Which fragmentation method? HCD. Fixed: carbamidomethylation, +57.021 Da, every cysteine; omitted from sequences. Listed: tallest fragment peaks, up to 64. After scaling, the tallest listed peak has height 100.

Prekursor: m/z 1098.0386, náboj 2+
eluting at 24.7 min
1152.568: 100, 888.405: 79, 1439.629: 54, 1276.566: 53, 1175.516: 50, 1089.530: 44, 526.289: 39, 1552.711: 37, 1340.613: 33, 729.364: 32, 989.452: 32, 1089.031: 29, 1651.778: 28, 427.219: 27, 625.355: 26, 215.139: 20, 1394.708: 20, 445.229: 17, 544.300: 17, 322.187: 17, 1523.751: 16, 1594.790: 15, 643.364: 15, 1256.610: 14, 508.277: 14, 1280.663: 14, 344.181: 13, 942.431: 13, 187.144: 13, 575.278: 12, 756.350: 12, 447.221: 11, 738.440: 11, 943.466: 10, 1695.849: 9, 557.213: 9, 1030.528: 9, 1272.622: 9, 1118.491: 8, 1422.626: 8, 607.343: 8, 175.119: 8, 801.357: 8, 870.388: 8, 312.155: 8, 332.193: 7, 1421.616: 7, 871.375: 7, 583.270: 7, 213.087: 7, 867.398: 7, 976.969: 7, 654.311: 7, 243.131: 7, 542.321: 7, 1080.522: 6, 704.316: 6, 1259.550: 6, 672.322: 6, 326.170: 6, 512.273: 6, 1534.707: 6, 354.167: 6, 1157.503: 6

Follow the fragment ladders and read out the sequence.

The precursor at m/z 1098.0386, charge 2+, has a neutral mass of 2194.063 Da.

The y ions, taken from the C-terminus, build up from water plus a proton (19.018):
y 332.193: +313.175 = a gap of unknown composition
y 447.221: +115.028 = D
y 575.278: +128.057 = Q
y 704.316: +129.038 = E
y 888.405: +184.089 = tentatively P + S, order unknown
y 989.452: +101.047 = T
y 1118.491: +129.039 = E
y 1175.516: +57.025 = G
y 1276.566: +101.050 = T
y 1439.629: +163.063 = Y
y 1552.711: +113.082 = L/I
y 1651.778: +99.067 = V
Last y ion to MH+: 543.29 = a gap of unknown composition

For the b series, read from the N-terminus and start from a proton (1.007):
b2 215.139: +214.132 = tentatively L/I + T, order unknown
b3 344.181: +129.042 = E
b4 445.229: +101.048 = T
b5 544.300: +99.071 = V
b6 643.364: +99.064 = V

What the steps support is <gap 214.132>ETVVLYTGET<gap 184.089>EQD<gap 313.175>; they leave the rest open. Read L as L or I.

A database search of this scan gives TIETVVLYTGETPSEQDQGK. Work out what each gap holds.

214.132: TI, 214.132 by calculation
184.089: PS, 184.085 by calculation
313.175: QGK, 313.175 by calculation
Calculated mass 2194.064 Da; observed 2194.063 Da.

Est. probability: 99%
Fragment assignments: [(187.144, "a2"), (215.139, "b2"), (243.131, "internal IE"), (326.170, "b3-H2O"), (332.193, "y3"), (344.181, "b3"), (427.219, "b4-H2O"), (445.229, "b4"), (447.221, "y4"), (526.289, "b5-H2O"), (544.300, "b5"), (575.278, "y5"), (625.355, "b6-H2O"), (643.364, "b6"), (704.316, "y6"), (738.440, "b7-H2O"), (870.388, "y8-H2O"), (871.375, "y8-NH3"), (888.405, "y8"), (989.452, "y9"), (1089.031, "parent-H2O++"), (1089.530, "parent-NH3++"), (1118.491, "y10"), (1157.503, "y11-H2O"), (1175.516, "y11"), (1276.566, "y12"), (1421.616, "y13-H2O"), (1422.626, "y13-H2O iso1"), (1439.629, "y13"), (1534.707, "y14-H2O"), (1552.711, "y14"), (1651.778, "y15")]